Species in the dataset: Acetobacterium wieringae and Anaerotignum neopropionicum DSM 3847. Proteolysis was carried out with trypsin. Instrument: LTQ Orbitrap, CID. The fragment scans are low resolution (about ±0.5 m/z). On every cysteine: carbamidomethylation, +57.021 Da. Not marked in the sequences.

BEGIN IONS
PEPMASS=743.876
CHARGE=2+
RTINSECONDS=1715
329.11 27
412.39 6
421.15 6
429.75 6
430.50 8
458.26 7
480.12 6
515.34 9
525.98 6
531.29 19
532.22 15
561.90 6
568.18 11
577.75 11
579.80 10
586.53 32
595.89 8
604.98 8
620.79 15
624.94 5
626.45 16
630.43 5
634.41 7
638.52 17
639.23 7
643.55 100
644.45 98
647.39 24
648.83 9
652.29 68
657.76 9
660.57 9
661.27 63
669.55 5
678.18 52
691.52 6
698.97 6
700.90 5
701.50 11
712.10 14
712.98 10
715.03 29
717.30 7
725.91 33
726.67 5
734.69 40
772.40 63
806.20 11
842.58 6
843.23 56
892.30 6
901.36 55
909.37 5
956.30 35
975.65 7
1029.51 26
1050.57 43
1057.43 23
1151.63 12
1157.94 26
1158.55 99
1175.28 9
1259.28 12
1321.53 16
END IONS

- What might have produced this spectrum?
  - KVTTTIGAEQEYF, 99%

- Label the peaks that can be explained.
  329.11 (y2 or b3); 412.39 (b4-H2O); 458.26 (y3); 515.34 (b10^2); 531.29 (b5); 568.18 (y4-H2O); 579.80 (b11^2); 626.45 (b6-H2O); 661.27 (b12^2); 701.50 (b7); 715.03 (y5); 734.69 (precursor-H2O^2); 772.40 (b8); 843.23 (y7); 901.36 (b9); 956.30 (y8); 1029.51 (b10); 1057.43 (y9); 1158.55 (y10 or b11); 1259.28 (y11); 1321.53 (b12)